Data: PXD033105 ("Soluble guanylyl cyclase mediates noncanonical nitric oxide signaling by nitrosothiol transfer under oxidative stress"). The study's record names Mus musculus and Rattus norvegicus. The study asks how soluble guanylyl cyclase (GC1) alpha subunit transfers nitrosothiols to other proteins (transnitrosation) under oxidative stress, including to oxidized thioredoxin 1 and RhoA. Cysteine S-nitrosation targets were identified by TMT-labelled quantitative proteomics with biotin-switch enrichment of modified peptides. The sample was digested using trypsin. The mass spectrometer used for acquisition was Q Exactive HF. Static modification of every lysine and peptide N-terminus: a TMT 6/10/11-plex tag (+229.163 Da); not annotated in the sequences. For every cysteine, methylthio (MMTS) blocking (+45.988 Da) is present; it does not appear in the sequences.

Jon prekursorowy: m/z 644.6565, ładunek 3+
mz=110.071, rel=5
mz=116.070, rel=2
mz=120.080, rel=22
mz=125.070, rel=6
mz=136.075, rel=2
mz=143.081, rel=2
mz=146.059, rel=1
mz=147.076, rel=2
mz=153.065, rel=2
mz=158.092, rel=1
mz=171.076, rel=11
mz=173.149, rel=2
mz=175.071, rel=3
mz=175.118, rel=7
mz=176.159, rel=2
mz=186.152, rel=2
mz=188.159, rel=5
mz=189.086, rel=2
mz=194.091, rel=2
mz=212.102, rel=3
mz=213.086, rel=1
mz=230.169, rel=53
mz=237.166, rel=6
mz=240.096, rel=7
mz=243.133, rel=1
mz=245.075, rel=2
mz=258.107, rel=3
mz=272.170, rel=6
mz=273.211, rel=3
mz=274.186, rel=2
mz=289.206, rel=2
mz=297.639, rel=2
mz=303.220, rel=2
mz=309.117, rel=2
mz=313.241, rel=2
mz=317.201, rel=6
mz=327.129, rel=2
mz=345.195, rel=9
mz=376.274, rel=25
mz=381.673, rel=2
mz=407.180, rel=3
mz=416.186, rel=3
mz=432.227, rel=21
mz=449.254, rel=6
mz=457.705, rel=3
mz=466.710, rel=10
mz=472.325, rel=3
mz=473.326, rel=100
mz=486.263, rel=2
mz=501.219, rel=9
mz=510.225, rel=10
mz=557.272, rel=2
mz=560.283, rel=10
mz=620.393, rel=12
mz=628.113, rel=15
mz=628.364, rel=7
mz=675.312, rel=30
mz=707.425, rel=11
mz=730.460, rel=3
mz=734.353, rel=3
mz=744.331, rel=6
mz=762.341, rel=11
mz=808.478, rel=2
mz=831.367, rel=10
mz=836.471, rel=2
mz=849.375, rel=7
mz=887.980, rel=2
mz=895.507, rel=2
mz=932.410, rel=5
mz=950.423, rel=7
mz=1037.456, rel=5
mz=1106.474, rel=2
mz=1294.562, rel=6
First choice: SDQDSSTSSTSFPK
Match confidence: 0.99
Formula: C75[13C]8H132N18[15N]2O32
Calculated mass: 1930.9526 Da
Share of listed intensity explained: 69%
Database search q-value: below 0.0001
From protein: ATP-dependent 6-phosphofructokinase, platelet type (Pfkp, P47860)
Taxon: Rattus norvegicus
Order not fixed by the main ion series: none
Annotated peaks: y1 376.274, y2 473.326, y2++ 237.166, y3 620.393, y4 707.425, y5 808.478, y6 895.507, b1 317.201, b2 432.227, b3 560.283, b4 675.312, b5 762.341, b6 849.375, b7 950.423, b8 1037.456, b5-H2O 744.331, b6-H2O 831.367, b7-H2O 932.410, b9-H2O 1106.474, b11-H2O 1294.562, a1 289.206, a5 734.353, int SS-CO 147.076, int ST-H2O 171.076, int SS 175.071, int ST 189.086, F immonium 120.080, cleaved tag 230.169